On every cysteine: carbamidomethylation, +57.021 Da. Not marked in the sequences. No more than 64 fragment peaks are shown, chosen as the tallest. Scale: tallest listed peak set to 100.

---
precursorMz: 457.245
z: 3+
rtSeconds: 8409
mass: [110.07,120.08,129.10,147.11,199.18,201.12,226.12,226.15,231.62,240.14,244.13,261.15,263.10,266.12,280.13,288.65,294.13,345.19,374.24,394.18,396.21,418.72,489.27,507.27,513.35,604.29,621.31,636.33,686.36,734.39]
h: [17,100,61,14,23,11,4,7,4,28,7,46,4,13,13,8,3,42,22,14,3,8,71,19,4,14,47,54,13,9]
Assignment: AGHQLNLFDLNK
Est. probability: 99%
Runners-up: none
Modifications: none; Chemical formula: C61H96N18O18; Theoretical neutral mass: 1368.7150 Da; Explained intensity: 75%; Cleavages seen: 9 of 11; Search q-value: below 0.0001; Residues the ladder does not order: A1-H3
Identified fragments: 110.07 imm(H); 120.08 imm(F); 129.10 y1-H2O; 147.11 y1; 244.13 y2-NH3; 261.15 y2; 263.10 internal-FD; 266.12 b3; 374.24 y3; 394.18 b4; 489.27 y4; 507.27 b5; 604.29 b6-NH3; 621.31 b6; 636.33 y5; 734.39 b7

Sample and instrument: Source species: Pseudomonas putida KT2440. Recorded for this sample: strain: PaW85 (KT2440 isogenic); material: whole cells; genotype: wild type; medium: M9 glucose + casamino acids; time: mid-log phase. Digest: trypsin. Analysis was carried out on LTQ Orbitrap XL.